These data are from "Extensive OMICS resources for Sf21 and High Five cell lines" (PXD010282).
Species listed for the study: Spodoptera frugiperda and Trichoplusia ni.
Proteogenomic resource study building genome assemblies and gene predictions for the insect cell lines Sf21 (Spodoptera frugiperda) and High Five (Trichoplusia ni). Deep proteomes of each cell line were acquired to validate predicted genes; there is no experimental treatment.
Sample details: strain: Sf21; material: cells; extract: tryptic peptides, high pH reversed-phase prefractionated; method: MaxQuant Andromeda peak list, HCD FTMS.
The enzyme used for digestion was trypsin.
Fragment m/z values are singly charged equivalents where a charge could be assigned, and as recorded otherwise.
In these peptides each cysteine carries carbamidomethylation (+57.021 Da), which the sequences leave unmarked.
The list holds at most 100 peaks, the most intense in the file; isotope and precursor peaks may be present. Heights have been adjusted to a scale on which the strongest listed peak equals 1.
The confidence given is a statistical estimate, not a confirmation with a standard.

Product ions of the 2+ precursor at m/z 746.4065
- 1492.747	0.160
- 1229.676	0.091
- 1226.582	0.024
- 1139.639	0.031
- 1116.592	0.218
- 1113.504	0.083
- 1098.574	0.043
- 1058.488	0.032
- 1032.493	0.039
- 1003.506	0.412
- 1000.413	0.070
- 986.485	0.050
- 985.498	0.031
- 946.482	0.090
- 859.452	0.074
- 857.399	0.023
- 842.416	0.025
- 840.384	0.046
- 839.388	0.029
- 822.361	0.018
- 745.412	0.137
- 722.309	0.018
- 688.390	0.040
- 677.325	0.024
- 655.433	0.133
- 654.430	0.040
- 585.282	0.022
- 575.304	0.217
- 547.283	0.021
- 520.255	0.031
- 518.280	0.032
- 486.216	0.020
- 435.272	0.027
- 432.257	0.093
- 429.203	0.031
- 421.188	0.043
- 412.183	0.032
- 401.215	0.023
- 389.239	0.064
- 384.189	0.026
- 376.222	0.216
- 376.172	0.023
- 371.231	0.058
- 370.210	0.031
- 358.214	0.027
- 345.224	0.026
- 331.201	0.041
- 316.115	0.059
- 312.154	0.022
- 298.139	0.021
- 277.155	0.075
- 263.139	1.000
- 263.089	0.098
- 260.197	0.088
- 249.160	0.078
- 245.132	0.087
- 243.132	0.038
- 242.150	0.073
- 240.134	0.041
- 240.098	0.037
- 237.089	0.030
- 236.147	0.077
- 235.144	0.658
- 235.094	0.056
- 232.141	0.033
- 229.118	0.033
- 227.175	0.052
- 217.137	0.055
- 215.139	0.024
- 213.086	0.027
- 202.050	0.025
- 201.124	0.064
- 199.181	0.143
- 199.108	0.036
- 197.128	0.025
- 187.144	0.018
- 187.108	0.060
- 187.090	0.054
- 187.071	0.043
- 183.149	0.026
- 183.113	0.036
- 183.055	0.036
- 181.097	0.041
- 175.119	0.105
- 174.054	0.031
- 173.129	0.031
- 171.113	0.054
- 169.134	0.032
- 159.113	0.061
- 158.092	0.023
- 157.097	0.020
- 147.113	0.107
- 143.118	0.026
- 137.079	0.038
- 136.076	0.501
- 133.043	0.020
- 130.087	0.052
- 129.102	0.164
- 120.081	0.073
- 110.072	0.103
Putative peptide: VYLLGSNGIGEELK
Match probability: 50%
Alternative assignments: VYLIGSNGIGEELK (confidence 50%)
Labelled peaks for the first candidate:
* 129.10 = y1-H2O
* 130.09 = y1-NH3
* 136.08 = Y immonium
* 137.08 = Y immonium+i
* 143.12 = int LG-CO
* 147.11 = y1
* 171.11 = int LG
* 187.07 = int GE
* 199.18 = int LL-CO
* 215.14 = int EL-CO
* 227.18 = int LL
* 235.14 = a2
* 236.15 = a2+i
* 243.13 = int EL
* 245.13 = b2-H2O
* 249.16 = int YL-CO
* 260.20 = y2
* 263.14 = b2
* 277.16 = int YL
* 316.12 = int GEE
* 358.21 = b3-H2O
* 371.23 = y3-H2O
* 376.22 = b3
* 389.24 = y3
* 518.28 = y4
* 575.30 = y5
* 688.39 = y6
* 859.45 = y8
* 946.48 = y9
* 985.50 = y10-H2O
* 986.49 = y10-NH3
* 1003.51 = y10
* 1098.57 = y11-H2O
* 1116.59 = y11
* 1229.68 = y12